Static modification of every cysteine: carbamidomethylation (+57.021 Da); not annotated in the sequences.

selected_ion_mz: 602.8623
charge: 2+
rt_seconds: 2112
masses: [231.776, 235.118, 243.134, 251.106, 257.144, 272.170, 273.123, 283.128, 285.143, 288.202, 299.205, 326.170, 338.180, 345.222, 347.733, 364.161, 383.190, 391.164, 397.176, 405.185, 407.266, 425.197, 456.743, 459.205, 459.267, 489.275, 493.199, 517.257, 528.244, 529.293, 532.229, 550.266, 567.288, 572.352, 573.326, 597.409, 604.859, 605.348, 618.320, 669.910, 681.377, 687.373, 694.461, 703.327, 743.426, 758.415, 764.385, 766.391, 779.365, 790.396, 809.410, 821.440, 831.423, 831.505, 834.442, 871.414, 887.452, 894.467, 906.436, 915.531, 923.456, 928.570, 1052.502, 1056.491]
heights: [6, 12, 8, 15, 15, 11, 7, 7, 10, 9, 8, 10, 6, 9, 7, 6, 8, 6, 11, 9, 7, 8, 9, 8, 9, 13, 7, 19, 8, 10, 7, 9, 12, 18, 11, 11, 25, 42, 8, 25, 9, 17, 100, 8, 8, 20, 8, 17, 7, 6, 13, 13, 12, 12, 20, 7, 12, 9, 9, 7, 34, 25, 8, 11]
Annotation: y2 288.20, y5 597.41, y5^2+ 299.21, y6 694.46, y6^2+ 347.73, y7 831.51, y8 928.57, b8^2+ 459.27, b6-H2O 687.37, internal PPVL 407.27
Best candidate: LYPHPPVLIR
Estimated probability: 0.99
Other possibilities: none in contention
Elemental formula: C59H93N15O12
Theoretical neutral mass: 1203.7128 Da
Precursor error: -2.3 ppm
Explained intensity: 25%
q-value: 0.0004
Observed mass: 1203.710 Da

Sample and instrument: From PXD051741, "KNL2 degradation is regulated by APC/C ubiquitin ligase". Organism(s): Arabidopsis thaliana. The sample: extract: IgG bead affinity purification, in-gel tryptic digest. Digestion protease: trypsin. Recorded on maXis.